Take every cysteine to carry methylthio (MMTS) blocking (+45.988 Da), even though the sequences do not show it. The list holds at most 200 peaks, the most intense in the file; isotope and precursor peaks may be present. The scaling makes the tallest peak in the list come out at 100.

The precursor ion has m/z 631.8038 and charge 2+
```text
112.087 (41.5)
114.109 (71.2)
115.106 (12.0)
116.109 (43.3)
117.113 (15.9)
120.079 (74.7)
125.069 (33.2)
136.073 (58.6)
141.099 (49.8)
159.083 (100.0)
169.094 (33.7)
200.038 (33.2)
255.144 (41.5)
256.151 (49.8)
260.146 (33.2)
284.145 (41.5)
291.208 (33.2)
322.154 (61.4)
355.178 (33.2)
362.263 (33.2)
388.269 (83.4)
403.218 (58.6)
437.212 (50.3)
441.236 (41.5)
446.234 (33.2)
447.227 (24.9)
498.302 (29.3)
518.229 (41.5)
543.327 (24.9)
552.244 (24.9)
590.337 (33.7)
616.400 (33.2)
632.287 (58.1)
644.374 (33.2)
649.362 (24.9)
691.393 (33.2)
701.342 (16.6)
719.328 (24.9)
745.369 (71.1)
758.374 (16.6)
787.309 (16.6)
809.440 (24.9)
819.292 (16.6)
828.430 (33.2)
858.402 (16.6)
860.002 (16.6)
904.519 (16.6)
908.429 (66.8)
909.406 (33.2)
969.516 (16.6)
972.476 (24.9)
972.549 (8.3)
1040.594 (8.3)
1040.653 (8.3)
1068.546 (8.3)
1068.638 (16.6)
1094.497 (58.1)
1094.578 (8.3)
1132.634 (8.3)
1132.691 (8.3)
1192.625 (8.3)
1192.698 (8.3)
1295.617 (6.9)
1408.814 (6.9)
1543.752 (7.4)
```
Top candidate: APWYINDMPR, almost certain, 99%
Mods: none
Molecular formula: C58H83N15O15S
Precursor error: +1.3 ppm
Intensity explained: 26%
Bond coverage: 5 of 9
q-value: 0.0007
Protein match: Beta-hexosaminidase (COLO4_10922, A0A1R3K6D5)
Position in protein: 180-189
Protein's organism: Corchorus olitorius
Measured neutral mass: 1261.593 Da
Peak identities: 745.369 [b6]; 908.429 [y7]; 136.073 [immonium Y]; 403.218 [y3]; 1094.497 [y8]; 141.099 [a2]; 518.229 [b4]; 112.087 [immonium R-NH3]; 255.144 [y2-NH3]; 169.094 [b2]; 355.178 [b3]

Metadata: The sample derives from Corchorus olitorius. The study asks how the extracellular matrix (cell wall) proteome of jute seedlings changes over time after infection with the stem rot fungus Macrophomina phaseolina. An uninfected control and samples taken at 24, 48 and 96 hours post infection were labelled with iTRAQ 4-plex, pooled, split by SCX into eight fractions and analysed by LC-MS/MS, with four biological replicates described. Recorded for this sample: run type: fraction series; material: seedling extracellular matrix; extract: CaCl2-extracted cell wall proteins; itraq mix: uninfected control (114), Macrophomina phaseolina infected 24 h (115), 48 h (116), 96 h (117); fraction: SCX fraction 8. Peptides were produced with trypsin as the protease. Tandem mass spectra were obtained on TripleTOF 6600.